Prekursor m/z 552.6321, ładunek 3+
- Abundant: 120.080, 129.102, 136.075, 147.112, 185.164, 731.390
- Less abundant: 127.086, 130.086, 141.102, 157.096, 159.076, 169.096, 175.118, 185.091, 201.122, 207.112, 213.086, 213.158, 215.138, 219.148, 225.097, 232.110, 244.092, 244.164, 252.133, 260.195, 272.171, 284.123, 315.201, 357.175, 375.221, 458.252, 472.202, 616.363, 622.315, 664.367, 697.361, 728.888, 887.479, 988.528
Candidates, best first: {"VIDPATATGVDLQDIK": "99%"}
Elemental formula: C72H122N18O26
Theoretical neutral mass: 1654.8778 Da
Precursor mass error: -2.0 ppm
Intensity explained: 44%
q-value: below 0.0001
From protein: T-complex protein 1 subunit delta (CCT4, A0A671TEU4)
Position in protein: 196-211
Order taken from the database: V1-I2, D3-A7, G9-V10, L12-Q13
Annotated peaks:
- y1-18, 129.102
- y1-17, 130.086
- y1, 147.112
- a2, 185.164
- b2, 213.158
- y2, 260.195
- int(DPA), 284.123
- int(DLQ), 357.175
- y3, 375.221
- int(DLQD), 472.202
- y5, 616.363
- y6, 731.390
- y8, 887.479
- y9, 988.528

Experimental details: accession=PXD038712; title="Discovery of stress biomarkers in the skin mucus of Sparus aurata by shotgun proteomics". The origin of the sample is Sparus aurata. Skin mucus diluted, solubilised with DTT/EDTA buffer, cleaned up with a 2D clean-up kit, SP3 preparation, trypsin/LysC digestion; nanoLC C18 (50 cm) on Q Exactive, positive DDA top-10 HCD. Enzyme used for proteolysis: trypsin. The instrument was Q Exactive.